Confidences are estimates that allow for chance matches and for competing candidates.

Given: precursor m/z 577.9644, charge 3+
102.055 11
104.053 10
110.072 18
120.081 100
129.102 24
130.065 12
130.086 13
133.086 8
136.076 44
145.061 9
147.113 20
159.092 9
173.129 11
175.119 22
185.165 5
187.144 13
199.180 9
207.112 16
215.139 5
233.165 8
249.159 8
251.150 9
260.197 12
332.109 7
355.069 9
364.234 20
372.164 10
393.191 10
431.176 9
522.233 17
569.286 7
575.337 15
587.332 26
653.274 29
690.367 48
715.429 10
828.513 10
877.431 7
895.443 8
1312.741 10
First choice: SGGSMDAANLLKPMLAR 90%
Modified residues: none
Precursor mass error: -5.4 ppm
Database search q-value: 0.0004
Source protein: Heat shock protein 100 (HSP100, P31543)
Protein positions: 287-303
Residues whose order the peaks leave open: S1-G2, G3-M5, D6-L10, P13-A16
Explained peaks:
102.055 11 unassigned
104.053 10 M immonium
110.072 18 unassigned
120.081 100 unassigned
129.102 24 unassigned
130.065 12 unassigned
130.086 13 unassigned
133.086 8 unassigned
136.076 44 unassigned
145.061 9 b(2)
147.113 20 unassigned
159.092 9 unassigned
173.129 11 unassigned
175.119 22 y(1)
185.165 5 unassigned
187.144 13 unassigned
199.180 9 unassigned
207.112 16 unassigned
215.139 5 unassigned
233.165 8 unassigned
249.159 8 unassigned
251.150 9 unassigned
260.197 12 unassigned
332.109 7 unassigned
355.069 9 unassigned
364.234 20 unassigned
372.164 10 unassigned
393.191 10 unassigned
431.176 9 unassigned
522.233 17 unassigned
569.286 7 unassigned
575.337 15 unassigned
587.332 26 y(5)
653.274 29 unassigned
690.367 48 unassigned
715.429 10 y(6)
828.513 10 y(7)
877.431 7 unassigned
895.443 8 unassigned
1312.741 10 y(12)

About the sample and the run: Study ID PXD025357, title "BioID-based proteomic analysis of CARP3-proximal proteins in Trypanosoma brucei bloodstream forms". The sample derives from Trypanosoma brucei. Sample conditions: material: cells; time: bloodstream form. Digested with trypsin. The spectra were recorded on Q Exactive. Fragment m/z values are singly charged equivalents where a charge could be assigned, and as recorded otherwise.